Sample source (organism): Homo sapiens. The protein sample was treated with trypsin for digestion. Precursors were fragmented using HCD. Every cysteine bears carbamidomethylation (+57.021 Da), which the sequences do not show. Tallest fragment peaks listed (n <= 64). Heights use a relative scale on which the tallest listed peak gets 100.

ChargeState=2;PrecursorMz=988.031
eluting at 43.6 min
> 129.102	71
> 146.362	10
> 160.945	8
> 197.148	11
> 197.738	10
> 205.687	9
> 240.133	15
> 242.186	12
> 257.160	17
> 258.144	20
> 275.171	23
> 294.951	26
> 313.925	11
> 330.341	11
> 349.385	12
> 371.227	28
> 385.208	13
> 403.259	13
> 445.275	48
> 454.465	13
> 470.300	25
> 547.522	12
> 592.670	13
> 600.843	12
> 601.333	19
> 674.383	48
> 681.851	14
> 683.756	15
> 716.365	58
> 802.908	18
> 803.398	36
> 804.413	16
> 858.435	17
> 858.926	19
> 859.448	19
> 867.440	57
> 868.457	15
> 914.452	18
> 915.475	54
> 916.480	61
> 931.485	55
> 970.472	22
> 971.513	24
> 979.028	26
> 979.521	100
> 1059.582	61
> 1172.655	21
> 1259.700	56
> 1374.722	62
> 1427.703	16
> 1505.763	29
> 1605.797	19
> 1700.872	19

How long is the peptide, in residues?
Residues: 17.

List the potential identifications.
LKEVMDSLKQETQGLQK
Probability correct: 99%

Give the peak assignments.
979.521 precursor-NH3²⁺; 129.102 y1-H2O; 1374.722 y12; 1059.582 y9; 916.480 b8; 716.365 b6; 867.440 y15²⁺; 1259.700 y11; 931.485 y8; 674.383 y6; 445.275 y4; 803.398 b7; 1505.763 y13; 371.227 b3; 979.028 precursor-H2O²⁺; 470.300 b4; 275.171 y2; 258.144 y2-NH3; 858.926 y15-NH3²⁺; 601.333 b5; 1700.872 b15; 914.452 y8-NH3; 802.908 y14²⁺; 858.435 y15-H2O²⁺; 257.160 y2-H2O; 242.186 b2

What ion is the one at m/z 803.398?
The ion at m/z 803.398 is b7, corresponding to the first 7 residues (LKEVMDS), charge 1+.